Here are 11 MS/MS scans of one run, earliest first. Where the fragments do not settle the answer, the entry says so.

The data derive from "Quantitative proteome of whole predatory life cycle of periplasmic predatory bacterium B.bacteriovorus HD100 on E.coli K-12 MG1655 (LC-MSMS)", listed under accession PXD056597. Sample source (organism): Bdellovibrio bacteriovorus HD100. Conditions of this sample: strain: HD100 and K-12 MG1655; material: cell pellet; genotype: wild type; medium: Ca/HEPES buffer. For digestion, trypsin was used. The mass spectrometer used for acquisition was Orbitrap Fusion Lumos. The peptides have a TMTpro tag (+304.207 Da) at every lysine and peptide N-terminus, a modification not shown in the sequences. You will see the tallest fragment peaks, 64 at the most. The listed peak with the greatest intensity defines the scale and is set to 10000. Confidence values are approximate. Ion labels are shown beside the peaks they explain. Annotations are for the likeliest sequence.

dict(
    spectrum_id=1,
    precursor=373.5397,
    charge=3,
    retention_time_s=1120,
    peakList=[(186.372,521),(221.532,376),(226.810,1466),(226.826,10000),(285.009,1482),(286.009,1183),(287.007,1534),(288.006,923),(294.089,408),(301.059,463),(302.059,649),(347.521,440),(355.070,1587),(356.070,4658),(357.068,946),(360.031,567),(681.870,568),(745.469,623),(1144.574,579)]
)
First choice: unidentified

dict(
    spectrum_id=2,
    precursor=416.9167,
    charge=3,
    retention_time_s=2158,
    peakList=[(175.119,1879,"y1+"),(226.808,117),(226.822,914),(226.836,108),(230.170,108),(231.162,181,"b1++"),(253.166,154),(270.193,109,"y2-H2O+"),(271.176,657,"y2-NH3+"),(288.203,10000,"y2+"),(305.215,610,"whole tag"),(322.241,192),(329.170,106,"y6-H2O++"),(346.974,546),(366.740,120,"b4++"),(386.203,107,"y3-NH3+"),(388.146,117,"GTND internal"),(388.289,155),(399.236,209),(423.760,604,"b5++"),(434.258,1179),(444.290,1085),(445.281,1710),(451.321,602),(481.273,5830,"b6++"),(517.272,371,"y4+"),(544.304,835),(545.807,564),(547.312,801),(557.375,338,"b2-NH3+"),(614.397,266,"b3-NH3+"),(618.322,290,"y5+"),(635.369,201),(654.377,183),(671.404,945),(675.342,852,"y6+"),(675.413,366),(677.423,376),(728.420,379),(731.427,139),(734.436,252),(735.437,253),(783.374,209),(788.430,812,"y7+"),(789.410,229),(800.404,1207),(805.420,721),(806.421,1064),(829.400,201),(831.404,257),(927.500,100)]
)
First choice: RLGTNDIR
Chance of being right: 0.99
Lower-ranked matches: none
Elemental formula: C46[13C]7H94N16[15N]2O16
Precursor mass error: +1.0 ppm
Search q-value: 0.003
Source protein: Phosphatidate phosphatase APP1 catalytic domain-containing protein (Bd1034, Q6MP33)
Taxon: Bdellovibrio bacteriovorus
Stretches of unproven order: none

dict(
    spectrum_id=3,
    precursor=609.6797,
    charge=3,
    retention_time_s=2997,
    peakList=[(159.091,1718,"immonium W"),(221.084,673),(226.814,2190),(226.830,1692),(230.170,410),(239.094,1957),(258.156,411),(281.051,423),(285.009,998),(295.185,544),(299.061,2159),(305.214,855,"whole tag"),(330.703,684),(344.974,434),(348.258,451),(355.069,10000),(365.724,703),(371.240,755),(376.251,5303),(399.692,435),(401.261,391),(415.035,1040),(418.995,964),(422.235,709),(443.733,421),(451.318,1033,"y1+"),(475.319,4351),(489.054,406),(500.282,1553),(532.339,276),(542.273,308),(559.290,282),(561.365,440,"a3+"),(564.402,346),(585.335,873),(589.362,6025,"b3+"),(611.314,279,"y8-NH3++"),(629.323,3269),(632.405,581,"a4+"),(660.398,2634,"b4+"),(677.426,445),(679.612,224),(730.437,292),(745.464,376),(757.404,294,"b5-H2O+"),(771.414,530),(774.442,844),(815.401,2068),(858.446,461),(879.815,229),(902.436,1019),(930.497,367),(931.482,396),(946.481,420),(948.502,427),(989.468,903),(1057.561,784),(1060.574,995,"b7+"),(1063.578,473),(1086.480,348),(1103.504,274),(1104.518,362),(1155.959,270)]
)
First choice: GQVADWVNTTK
Chance of being right: 0.30
Lower-ranked matches: none

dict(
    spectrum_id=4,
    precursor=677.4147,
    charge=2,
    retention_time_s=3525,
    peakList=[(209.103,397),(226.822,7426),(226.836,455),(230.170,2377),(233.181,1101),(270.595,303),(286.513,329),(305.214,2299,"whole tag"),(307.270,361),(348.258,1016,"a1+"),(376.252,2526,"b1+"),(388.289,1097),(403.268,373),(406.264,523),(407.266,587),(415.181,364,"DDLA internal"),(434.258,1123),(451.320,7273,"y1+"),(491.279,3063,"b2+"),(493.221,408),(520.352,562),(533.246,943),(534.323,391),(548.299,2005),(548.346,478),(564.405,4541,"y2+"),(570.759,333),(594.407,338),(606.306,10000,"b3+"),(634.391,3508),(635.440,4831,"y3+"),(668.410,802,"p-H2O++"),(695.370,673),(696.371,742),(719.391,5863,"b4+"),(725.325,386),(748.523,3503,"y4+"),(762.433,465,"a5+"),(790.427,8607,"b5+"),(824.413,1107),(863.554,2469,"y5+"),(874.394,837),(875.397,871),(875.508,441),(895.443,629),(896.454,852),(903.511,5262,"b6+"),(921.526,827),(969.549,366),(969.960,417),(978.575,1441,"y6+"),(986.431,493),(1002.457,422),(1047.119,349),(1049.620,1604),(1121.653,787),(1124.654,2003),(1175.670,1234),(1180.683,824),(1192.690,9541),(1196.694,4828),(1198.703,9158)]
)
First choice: ADDLALK
Chance of being right: 0.40
Lower-ranked matches: none

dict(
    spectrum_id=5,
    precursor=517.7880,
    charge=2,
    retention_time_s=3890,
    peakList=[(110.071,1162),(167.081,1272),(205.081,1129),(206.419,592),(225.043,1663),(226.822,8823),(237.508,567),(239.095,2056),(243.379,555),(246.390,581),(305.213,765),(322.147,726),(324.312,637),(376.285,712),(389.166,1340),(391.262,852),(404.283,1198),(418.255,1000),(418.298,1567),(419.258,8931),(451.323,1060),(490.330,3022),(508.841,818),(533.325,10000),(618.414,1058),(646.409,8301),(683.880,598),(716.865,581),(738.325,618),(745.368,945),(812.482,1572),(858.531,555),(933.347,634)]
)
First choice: unknown

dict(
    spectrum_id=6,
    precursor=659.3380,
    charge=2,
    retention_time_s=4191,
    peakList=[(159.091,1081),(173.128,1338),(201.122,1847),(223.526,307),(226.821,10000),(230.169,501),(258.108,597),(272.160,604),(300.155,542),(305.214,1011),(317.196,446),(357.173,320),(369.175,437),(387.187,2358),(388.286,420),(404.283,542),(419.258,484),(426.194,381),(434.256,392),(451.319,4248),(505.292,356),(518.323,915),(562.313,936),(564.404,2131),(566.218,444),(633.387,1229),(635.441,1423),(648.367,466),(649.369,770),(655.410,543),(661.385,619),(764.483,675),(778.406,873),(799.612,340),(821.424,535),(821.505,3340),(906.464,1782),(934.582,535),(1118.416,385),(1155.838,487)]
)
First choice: none found

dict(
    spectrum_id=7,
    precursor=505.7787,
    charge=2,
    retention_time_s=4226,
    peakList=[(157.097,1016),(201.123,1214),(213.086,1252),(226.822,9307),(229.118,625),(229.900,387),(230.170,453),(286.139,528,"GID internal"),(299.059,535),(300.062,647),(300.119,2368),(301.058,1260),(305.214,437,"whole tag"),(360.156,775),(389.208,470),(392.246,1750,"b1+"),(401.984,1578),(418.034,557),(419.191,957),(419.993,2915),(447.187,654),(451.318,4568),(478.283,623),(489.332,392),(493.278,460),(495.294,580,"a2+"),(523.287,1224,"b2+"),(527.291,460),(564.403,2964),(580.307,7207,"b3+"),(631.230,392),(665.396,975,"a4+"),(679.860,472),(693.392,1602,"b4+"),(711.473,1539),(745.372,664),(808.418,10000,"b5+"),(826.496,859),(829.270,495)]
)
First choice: SMGIDIA
Chance of being right: 0.40
Lower-ranked matches: none

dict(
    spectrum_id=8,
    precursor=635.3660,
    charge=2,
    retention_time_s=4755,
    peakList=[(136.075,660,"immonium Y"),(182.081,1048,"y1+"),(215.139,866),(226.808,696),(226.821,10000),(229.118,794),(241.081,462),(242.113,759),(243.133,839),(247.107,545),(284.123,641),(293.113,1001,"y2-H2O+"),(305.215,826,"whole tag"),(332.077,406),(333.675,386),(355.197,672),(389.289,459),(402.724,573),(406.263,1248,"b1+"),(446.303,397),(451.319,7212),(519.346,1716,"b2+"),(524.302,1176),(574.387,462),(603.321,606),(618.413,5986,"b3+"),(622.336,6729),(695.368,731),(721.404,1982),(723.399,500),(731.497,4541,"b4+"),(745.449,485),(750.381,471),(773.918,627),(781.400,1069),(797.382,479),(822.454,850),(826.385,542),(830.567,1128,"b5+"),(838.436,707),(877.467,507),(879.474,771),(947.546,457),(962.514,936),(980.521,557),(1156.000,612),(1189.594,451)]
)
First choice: TIVIVEEY
Chance of being right: 0.85
Lower-ranked matches: none
Elemental formula: C53[13C]7H97N9[15N]2O18
Precursor mass error: -1.1 ppm
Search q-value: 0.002
Source protein: L,D-TPase catalytic domain-containing protein (Bd3741, Q6MH22)
Taxon: Bdellovibrio bacteriovorus
Stretches of unproven order: none

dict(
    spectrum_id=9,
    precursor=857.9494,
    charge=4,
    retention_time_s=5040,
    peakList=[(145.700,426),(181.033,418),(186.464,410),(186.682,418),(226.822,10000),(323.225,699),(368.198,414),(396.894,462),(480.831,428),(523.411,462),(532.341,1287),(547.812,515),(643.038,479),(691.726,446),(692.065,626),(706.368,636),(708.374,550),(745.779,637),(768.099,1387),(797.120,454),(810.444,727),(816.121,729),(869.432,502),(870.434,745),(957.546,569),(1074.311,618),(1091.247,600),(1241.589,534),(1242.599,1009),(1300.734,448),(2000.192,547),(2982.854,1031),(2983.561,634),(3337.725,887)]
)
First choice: none found

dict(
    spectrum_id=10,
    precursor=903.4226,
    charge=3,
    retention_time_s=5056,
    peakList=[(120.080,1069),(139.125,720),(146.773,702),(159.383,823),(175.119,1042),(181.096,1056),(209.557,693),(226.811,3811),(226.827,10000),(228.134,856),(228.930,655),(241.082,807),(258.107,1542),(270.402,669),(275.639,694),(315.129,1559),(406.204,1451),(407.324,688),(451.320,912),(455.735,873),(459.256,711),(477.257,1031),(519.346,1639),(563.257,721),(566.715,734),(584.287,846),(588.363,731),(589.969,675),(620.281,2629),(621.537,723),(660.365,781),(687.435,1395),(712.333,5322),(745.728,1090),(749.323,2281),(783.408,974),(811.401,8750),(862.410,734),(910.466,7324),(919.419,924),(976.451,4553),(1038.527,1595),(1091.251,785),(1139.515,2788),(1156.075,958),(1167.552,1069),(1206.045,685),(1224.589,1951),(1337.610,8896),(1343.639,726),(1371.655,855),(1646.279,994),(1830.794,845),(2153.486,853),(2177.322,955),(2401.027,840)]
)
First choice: unassigned

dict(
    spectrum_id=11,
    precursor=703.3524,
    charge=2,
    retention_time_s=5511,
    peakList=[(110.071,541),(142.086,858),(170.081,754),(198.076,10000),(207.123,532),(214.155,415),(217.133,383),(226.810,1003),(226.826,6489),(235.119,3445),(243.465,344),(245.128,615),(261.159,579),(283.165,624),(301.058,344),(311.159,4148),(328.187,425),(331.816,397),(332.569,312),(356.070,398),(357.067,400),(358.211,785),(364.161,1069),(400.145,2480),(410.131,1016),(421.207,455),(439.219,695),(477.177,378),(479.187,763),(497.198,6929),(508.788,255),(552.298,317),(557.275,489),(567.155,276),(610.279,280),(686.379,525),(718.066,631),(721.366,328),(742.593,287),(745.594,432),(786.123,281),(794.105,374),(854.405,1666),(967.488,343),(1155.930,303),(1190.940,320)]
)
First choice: none found